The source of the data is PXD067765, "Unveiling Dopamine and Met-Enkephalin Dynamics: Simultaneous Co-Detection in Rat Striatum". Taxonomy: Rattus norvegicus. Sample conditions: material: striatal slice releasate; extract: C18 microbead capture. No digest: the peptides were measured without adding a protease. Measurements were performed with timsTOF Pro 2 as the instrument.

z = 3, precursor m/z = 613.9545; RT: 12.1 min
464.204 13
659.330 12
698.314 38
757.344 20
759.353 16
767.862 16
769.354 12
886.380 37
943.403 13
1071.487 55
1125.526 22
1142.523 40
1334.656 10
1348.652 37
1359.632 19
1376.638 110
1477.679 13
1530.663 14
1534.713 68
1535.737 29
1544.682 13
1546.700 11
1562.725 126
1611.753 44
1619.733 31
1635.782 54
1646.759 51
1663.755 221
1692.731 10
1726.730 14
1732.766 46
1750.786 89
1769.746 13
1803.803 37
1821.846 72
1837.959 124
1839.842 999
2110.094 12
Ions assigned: [(464.204, "y(4)"), (698.314, "y(6) +PH"), (769.354, "y(7) +A"), (1611.753, "y(14)"), (757.344, "b(6)"), (886.380, "b(7) +E"), (943.403, "b(8) +G"), (1071.487, "b(9) +K"), (1142.523, "b(10) +A"), (1376.638, "b(12) +PH"), (1562.725, "b(13) +W"), (1663.755, "b(14) +T"), (1750.786, "b(15) +S"), (1125.526, "b(10)-NH3"), (1359.632, "b(12)-NH3"), (1544.682, "b(13)-H2O"), (1646.759, "b(14)-NH3"), (1732.766, "b(15)-H2O"), (1348.652, "a(12)"), (1534.713, "a(13)"), (1635.782, "a(14)"), (1839.842, "precursor"), (1535.737, "a(13) M+1")]
Likeliest peptide: [Acetyl]-ADERKDEGKAPHWTSA
Reliability: 0.99
Mods: acetylation on the N-terminus | Precursor error: -7.1 ppm | Share of listed intensity explained: 84% | Precursor neutral mass: 1838.842 Da | Residues whose order the peaks leave open: A1-D2, E3-D6, P11-H12